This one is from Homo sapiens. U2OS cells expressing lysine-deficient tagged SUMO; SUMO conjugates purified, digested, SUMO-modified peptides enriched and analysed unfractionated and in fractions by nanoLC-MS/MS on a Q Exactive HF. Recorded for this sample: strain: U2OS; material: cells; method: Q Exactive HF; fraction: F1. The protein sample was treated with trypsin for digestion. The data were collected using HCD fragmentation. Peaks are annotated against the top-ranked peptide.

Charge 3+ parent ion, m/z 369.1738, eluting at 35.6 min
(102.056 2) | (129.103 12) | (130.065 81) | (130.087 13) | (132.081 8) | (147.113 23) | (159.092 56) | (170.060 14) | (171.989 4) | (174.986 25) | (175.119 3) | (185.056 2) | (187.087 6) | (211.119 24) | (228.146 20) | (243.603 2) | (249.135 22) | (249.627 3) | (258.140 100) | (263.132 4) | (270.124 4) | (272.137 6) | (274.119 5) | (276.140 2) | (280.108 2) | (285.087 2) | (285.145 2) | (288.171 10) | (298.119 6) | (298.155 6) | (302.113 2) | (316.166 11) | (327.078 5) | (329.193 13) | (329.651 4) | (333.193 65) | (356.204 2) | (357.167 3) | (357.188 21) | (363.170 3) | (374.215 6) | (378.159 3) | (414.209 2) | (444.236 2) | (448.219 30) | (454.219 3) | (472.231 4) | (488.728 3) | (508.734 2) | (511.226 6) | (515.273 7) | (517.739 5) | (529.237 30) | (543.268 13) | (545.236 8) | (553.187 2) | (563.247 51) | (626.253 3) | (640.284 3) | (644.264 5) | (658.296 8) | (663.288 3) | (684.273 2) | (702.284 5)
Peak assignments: y1+ = 147.113, y2+ = 333.193, y3+ = 448.219, y4+ = 563.247, y7++ = 517.739, b2+ = 228.146, b3+ = 357.188, b4+ = 543.268, b4++ = 272.137, b5+ = 658.296, b5++ = 329.651, y1-H2O+ = 129.103, y1-NH3+ = 130.087, y2-NH3+ = 316.166, y4-H2O+ = 545.236, y7-H2O++ = 508.734, b2-NH3+ = 211.119, b4-H2O++ = 263.132, b5-H2O+ = 640.284, b6-H2O++ = 378.159, a3+ = 329.193, a4+ = 515.273, p-H2O+++ = 363.170, internal WD-CO = 274.119, internal WD = 302.113, internal REW-H2O = 454.219, internal REW = 472.231, E immonium = 102.056, W immonium = 159.092
Rank 1: AREWDDWK (prob. 99%)
Mods: none
Molecular formula: C50H68N14O15
Calculated monoisotopic mass: 1104.4989 Da
Mass error: +0.6 ppm
Explained intensity: 52%
Measured neutral mass: 1104.500 Da
Order taken from the database: none